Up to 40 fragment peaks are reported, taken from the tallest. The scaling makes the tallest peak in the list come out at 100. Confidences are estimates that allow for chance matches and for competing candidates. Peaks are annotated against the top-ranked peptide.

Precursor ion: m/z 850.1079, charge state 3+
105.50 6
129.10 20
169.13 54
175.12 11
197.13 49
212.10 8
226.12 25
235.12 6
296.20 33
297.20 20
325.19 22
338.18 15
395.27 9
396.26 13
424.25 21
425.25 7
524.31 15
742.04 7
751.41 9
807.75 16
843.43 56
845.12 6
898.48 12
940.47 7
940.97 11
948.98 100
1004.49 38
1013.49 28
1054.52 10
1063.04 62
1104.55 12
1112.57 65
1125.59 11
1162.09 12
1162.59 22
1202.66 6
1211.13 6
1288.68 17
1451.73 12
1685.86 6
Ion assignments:
y1 +R 175.12
y2 +Y 338.18
y6 751.41
y7 +F 898.48
y9 +NL 1125.59
y10 +Y 1288.68
y11 +Y 1451.73
y13 +PH 1685.86
y13(2+) 843.43
y15(2+) +PN 948.98
y16(2+) +E 1013.49
y17(2+) +V 1063.04
y18(2+) +V 1112.57
y19(2+) +V 1162.09
b3 +GAP 226.12
b4 +V 325.19
b5 +V 424.25
y15-17(2+) 940.47
y16-18(2+) 1004.49
y17-17(2+) 1054.52
a5 396.26
int(PV-28) 169.13
int(PV) 197.13
int(PN) 212.10
int(PH) 235.12
int(PVV) 296.20
int(PVVV) 395.27
int(PVVVE) 524.31
y15-17(2+) M+1 940.97
y19(2+) M+1 1162.59
Peptide call: GAPVVVEPNPHYYNLFGKVEYR
Assignment confidence: confident, 99%
Mods: none
Calculated mass: 2547.2910 Da
Explained intensity: 88%
Cleavages seen: 13 of 21
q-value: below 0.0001
Protein match: endopeptidase La (SAMN02745219_03050, A0A1M6L4L8)
Measured neutral mass: 2547.302 Da
Residues the ladder does not order: G1-P3, P8-N9, P10-H11, N14-L15, G17-E20

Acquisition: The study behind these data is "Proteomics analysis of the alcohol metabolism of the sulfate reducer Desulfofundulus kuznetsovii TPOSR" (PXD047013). The analysed material came from Desulfofundulus sp. TPOSR. Sample details: strain: TPOSR (DSM 110707); genome: GCF_011393055.1; material: cells; treatment: lactate (20 mM) as electron donor; time: mid-exponential phase. The proteins underwent trypsin digestion. Fragmentation: HCD; instrument: Orbitrap Exploris 480.